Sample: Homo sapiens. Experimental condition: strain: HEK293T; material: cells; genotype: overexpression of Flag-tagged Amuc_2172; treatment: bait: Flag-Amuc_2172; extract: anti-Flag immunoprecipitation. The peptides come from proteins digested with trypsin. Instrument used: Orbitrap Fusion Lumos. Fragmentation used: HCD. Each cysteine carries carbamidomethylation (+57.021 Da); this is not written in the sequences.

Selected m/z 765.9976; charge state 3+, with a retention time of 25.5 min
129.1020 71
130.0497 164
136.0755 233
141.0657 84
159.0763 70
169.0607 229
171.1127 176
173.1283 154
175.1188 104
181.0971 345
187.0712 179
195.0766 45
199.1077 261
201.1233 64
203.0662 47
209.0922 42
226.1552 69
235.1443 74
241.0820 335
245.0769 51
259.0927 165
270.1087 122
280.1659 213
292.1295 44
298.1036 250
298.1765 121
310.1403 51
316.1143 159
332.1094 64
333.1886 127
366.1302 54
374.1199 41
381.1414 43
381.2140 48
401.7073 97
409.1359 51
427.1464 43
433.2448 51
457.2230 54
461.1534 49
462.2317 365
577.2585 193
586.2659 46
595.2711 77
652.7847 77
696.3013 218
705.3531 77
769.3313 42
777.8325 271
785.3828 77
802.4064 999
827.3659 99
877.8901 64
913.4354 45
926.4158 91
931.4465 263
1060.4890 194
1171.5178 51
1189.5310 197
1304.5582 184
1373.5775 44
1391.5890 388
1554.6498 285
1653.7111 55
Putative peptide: EGEEPTVYSDEEEPKDESAR (99%)
Modifications: none
Monoisotopic mass: 2294.9663 Da
Precursor mass error: +2.1 ppm
Bond coverage: 17 of 19
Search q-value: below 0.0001
Protein match: Membrane-associated progesterone receptor component 1 (PGRMC1, O00264)
Species: Homo sapiens
Measured neutral mass: 2294.971 Da
Order not fixed by the main ion series: E1-G2, S18-A19
Fragment assignments:
y1+: 175.1188
y3+: 333.1886
y4+: 462.2317
y5+: 577.2585
y6+: 705.3531
y7+: 802.4064
y7++: 401.7073
y8+: 931.4465
y9+: 1060.4890
y10+: 1189.5310
y10++: 595.2711
y11+: 1304.5582
y11++: 652.7847
y12+: 1391.5890
y12++: 696.3013
y13+: 1554.6498
y13++: 777.8325
y14+: 1653.7111
y14++: 827.3659
y15++: 877.8901
y16++: 926.4158
b2+: 187.0712
b3+: 316.1143
y7-NH3+: 785.3828
y8-H2O+: 913.4354
y8-H2O++: 457.2230
y10-H2O+: 1171.5178
y10-H2O++: 586.2659
y12-H2O+: 1373.5775
b2-H2O+: 169.0607
b3-H2O+: 298.1036
b4-H2O+: 427.1464
a2+: 159.0763
internal-PT-CO: 171.1127
internal-TV-CO: 173.1283
internal-PT-H2O: 181.0971
internal-PT: 199.1077
internal-TV: 201.1233
internal-SD: 203.0662
internal-PK: 226.1552
internal-EE-H2O: 241.0820
internal-DE: 245.0769
internal-EE: 259.0927
internal-PTV-H2O: 280.1659
internal-PTV: 298.1765
internal-SDE: 332.1094
internal-YSD: 366.1302
internal-DEE: 374.1199
internal-SDEE: 461.1534
Imm-Y: 136.0755